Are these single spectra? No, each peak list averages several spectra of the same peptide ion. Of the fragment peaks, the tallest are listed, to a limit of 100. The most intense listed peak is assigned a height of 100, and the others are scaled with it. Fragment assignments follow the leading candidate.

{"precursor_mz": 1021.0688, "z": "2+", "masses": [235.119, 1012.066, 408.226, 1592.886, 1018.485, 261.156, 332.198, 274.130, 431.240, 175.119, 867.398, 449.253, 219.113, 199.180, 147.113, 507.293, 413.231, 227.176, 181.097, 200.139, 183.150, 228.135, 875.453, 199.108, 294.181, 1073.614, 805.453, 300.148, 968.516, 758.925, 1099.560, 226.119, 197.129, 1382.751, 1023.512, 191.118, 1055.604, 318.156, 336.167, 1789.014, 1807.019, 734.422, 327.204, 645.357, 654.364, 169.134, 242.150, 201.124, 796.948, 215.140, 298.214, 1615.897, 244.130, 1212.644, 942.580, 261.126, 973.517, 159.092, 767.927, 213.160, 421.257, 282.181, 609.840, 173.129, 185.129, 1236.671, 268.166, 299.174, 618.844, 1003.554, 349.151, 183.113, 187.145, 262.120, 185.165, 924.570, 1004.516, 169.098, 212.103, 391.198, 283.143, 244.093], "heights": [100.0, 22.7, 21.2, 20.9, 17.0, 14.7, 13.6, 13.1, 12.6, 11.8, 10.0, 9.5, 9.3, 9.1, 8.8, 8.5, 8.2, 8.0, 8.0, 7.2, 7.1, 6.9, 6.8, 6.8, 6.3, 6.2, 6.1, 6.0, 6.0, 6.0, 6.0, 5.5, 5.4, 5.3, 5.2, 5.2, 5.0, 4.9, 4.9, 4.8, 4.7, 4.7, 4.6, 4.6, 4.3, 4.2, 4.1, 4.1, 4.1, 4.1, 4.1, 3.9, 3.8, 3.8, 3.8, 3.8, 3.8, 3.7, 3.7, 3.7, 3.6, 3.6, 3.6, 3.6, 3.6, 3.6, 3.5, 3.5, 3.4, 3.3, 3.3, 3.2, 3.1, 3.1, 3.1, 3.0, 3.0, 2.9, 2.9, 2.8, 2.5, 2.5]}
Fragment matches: {"y1 +K": 147.11, "y2 +N": 261.16, "y3 +F": 408.23, "y4 +V": 507.29, "y6 +NL": 734.42, "y7 +A": 805.45, "y8 +Y": 968.52, "y9 +M": 1099.56, "y10 +L": 1212.64, "y12 +GL": 1382.75, "y14 +PI": 1592.89, "y14++": 796.95, "y16 +TI": 1807.02, "b2 +HP": 235.12, "b3 +T": 336.17, "b4 +I": 449.25, "b9": 942.58, "b10 +M": 1073.61, "b11 +Y": 1236.67, "b11++": 618.84, "b12++ +A": 654.36, "b14++ +NL": 767.93, "y2-NH3": 244.13, "y3-NH3": 391.20, "y16-H2O": 1789.01, "b3-H2O": 318.16, "b4-H2O": 431.24, "b9-H2O": 924.57, "b10-H2O": 1055.60, "b11-H2O++": 609.84, "b12-H2O++": 645.36, "b14-H2O++": 758.93, "b15-H2O": 1615.90, "a4": 421.26, "prec-H2O++": 1012.07, "int PT-H2O": 181.10, "int LV-CO": 185.17, "int TI-CO": 187.15, "int TI-H2O": 197.13, "int PT": 199.11, "int LL-CO": 199.18, "int NL-CO": 200.14, "int LV": 213.16, "int TI": 215.14, "int LL": 227.18, "int NL": 228.14, "int FN": 262.12, "int PIG": 268.17, "int ANL": 299.17, "int NLV": 327.20, "int YAN": 349.15}
What it could be:
- HPTIPIGLLMYANLVFNK (almost certain)
Modified residues: none; Explained intensity: 70%; Protein match: Tryptophan synthase alpha chain (trpA, P0A877); Organism: Escherichia coli; Residues the ladder does not order: H1-P2, P5-I6, G7-L8, N13-L14

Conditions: Sample origin: Escherichia coli. The technique used to fragment the peptides was HCD.